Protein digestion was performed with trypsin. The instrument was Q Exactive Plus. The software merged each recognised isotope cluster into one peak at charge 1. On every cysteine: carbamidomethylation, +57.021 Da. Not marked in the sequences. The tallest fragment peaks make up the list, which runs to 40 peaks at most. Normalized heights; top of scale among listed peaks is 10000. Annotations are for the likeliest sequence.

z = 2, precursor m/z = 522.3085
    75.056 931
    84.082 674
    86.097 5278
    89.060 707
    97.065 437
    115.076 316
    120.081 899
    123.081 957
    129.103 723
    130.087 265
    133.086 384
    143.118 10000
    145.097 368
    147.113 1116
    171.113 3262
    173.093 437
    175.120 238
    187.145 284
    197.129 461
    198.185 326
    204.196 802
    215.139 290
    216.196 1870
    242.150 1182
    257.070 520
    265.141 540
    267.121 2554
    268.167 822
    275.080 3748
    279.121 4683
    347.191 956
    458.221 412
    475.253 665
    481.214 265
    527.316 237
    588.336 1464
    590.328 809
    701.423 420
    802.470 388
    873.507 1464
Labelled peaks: 84.082 [imm(K-NH3)] | 86.097 [imm(L/I)] | 129.103 [y1-H2O] | 130.087 [y1-NH3] | 147.113 [y1] | 588.336 [y5] | 701.423 [y6]
Best hit: VDKLDVNIK (prob. 35%)